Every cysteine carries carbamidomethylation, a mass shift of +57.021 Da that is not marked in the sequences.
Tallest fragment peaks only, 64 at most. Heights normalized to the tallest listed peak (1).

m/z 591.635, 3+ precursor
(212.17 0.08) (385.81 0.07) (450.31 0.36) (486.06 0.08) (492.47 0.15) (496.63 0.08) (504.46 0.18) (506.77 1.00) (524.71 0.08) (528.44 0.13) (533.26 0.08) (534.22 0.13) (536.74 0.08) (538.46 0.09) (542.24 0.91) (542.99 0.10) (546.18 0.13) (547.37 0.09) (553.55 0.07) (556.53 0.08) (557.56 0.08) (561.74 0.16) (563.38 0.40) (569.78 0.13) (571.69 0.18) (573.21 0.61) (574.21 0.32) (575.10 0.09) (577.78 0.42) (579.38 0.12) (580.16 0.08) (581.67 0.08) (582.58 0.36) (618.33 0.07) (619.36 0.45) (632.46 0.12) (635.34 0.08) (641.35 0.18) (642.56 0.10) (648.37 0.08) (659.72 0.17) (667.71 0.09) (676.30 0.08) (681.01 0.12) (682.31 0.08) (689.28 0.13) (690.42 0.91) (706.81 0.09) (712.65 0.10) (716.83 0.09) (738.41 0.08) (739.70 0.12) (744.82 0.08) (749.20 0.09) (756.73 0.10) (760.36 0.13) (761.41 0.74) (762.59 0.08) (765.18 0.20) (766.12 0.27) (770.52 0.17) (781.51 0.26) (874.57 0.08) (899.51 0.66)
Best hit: M(ox)IAPVLEELAADYEGK(+8) (confidence 99%)
Calculated mass: 1771.8794 Da; Matched intensity: 51%; Bonds covered: 8 of 15; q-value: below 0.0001; Residues whose order the peaks leave open: M1-V5, L6-E7, Y13-E14, G15-K16
Marked peaks:
506.77 → b9++
690.42 → y6
542.24 → b10++
761.41 → y7
899.51 → b8
619.36 → y5
577.78 → b11++
450.31 → b8++
781.51 → b14++
504.46 → y4
770.52 → b7
528.44 → b5
635.34 → b12++
212.17 → y2
762.59 → y7 M+1
874.57 → y8
385.81 → b7++

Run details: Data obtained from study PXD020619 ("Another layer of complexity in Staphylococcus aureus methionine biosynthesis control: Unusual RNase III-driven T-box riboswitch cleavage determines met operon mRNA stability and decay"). The sample was taken from Staphylococcus aureus subsp. aureus str. Newman. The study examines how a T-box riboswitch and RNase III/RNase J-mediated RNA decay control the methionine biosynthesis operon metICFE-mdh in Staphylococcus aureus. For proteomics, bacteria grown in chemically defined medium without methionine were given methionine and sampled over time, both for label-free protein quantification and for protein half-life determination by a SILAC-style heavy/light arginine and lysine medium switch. For digestion, trypsin was used. The experiment used CID for fragmentation. Expect fragment mass errors of up to 0.5 m/z.